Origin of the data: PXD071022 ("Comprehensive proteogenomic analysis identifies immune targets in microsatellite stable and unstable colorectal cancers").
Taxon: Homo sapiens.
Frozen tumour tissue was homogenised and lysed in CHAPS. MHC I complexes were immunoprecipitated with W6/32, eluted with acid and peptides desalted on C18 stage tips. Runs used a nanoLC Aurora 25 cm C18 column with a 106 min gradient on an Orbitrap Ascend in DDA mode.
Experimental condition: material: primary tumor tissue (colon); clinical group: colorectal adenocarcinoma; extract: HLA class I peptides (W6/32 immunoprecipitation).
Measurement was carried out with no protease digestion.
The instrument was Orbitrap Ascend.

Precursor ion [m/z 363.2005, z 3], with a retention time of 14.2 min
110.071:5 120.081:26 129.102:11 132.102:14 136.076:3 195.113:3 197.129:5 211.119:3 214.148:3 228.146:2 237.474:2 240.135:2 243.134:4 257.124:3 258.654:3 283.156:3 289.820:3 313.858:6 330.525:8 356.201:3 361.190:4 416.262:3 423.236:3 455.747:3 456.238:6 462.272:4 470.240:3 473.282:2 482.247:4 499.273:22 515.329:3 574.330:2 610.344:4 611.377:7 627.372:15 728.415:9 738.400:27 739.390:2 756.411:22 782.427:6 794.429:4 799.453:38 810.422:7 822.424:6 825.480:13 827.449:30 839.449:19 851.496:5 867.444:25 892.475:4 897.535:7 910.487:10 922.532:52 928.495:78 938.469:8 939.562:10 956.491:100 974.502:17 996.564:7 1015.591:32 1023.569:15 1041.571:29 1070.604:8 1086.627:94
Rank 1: ARRDKEAEL [0.99]
Modified residues: none; Formula: C44H78N16O16; Theoretical neutral mass: 1086.5782 Da; Precursor mass error: +1.4 ppm; Share of listed intensity explained: 44%; Bond coverage: 6 of 8; Source protein: Tripartite motif-containing protein 16 (TRIM16, O95361); Species: Homo sapiens; Residues whose order the peaks leave open: A1-R2, R3-D4
What each peak is: 132.102 y1; 228.146 b2; 499.273 b4; 627.372 b5; 756.411 b6; 827.449 b7; 956.491 b8; 243.134 y2-H2O; 211.119 b2-NH3; 482.247 b4-NH3; 610.344 b5-NH3; 738.400 b6-H2O; 739.390 b6-NH3; 810.422 b7-NH3; 470.240 b8-NH3^2; 728.415 a6; 799.453 a7; 928.495 a8